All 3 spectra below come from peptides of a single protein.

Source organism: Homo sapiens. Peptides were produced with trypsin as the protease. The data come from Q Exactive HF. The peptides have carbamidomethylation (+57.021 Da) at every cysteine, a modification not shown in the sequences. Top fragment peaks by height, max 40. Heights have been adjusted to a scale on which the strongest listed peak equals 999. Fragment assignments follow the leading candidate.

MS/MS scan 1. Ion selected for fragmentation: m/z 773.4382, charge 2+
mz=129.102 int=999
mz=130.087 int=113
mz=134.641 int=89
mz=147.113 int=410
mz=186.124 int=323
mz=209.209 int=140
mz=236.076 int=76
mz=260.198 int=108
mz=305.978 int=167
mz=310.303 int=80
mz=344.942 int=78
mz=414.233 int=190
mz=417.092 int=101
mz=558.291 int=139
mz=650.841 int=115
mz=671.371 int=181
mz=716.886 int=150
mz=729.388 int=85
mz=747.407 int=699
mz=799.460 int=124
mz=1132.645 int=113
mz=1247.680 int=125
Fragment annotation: 147.11 is y1+, 747.41 is y6+, 1132.65 is y10+, 1247.68 is y11+, 716.89 is y13++, 414.23 is b4+, 558.29 is b6+, 671.37 is b7+, 799.46 is b8+, 650.84 is b12++, 129.10 is y1-H2O+, 130.09 is y1-NH3+, 729.39 is y6-H2O+, 186.12 is internal-GK
Best hit: LGKDSGLKPFEQVK
Confidence in the match: near certain

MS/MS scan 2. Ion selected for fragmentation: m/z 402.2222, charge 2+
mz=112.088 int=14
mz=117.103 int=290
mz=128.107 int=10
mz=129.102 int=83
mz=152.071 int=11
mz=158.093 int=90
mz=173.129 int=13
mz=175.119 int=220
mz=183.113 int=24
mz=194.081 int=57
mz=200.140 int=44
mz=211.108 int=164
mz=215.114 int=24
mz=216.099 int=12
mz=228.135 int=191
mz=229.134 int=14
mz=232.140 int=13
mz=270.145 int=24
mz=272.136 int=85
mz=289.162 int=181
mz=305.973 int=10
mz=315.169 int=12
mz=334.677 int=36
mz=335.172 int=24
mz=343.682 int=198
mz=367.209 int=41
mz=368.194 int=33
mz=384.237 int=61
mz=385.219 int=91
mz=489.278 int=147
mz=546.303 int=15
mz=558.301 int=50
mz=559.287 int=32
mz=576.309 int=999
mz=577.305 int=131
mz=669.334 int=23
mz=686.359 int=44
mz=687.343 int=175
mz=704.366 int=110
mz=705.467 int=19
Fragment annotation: 175.12 is y1+, 232.14 is y2+, 289.16 is y3+, 489.28 is y5+, 576.31 is y6+, 704.37 is y7+, 228.14 is b2+, 315.17 is b3+, 158.09 is y1-NH3+, 215.11 is y2-NH3+, 272.14 is y3-NH3+, 384.24 is y4-H2O+, 385.22 is y4-NH3+, 558.30 is y6-H2O+, 559.29 is y6-NH3+, 686.36 is y7-H2O+, 687.34 is y7-NH3+, 343.68 is y7-H2O++, 211.11 is b2-NH3+, 200.14 is a2+, 216.10 is internal-QS, 112.09 is R-NH3 immonium
Best hit: VQSSLGGR
Confidence in the match: near certain

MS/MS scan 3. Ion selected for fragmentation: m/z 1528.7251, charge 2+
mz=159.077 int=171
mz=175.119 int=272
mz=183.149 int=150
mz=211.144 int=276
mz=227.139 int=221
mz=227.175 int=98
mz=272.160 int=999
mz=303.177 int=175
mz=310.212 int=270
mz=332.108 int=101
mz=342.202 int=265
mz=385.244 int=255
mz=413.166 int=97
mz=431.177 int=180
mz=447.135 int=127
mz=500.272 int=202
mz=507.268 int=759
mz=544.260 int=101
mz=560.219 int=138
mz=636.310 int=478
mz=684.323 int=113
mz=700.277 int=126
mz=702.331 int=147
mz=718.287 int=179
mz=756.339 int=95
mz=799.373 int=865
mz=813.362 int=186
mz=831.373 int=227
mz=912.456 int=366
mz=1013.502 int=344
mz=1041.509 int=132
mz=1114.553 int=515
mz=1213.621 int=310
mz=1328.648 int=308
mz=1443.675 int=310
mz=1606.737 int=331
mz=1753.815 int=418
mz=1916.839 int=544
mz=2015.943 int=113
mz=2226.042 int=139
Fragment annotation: 175.12 is y1+, 303.18 is y2+, 507.27 is y4+, 636.31 is y5+, 799.37 is y6+, 912.46 is y7+, 1013.50 is y8+, 1114.55 is y9+, 1213.62 is y10+, 1328.65 is y11+, 1443.68 is y12+, 1606.74 is y13+, 1753.82 is y14+, 2015.94 is y16+, 159.08 is b2+, 272.16 is b3+, 385.24 is b4+, 500.27 is b5+, 702.33 is b7+, 831.37 is b8+, 1041.51 is b10+, 684.32 is b7-H2O+, 813.36 is b8-H2O+, 183.15 is internal-PL-CO, 211.14 is internal-PL, 227.18 is internal-LL, 310.21 is internal-PLV, 332.11 is internal-SDE, 342.20 is internal-LLD, 431.18 is internal-LDSD, 447.14 is internal-DSDE
Best hit: SALLDSDEPLVYFYDDVTTLYEGFQR
Confidence in the match: near certain

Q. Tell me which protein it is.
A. Long-chain-fatty-acid--CoA ligase 1 (ACSL1, P33121).

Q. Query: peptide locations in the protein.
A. SALLDSDEPLVYFYDDVTTLYEGFQR (73-98), VQSSLGGR (420-427), LGKDSGLKPFEQVK (641-654).

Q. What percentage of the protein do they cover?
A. 48/698 residues (7%).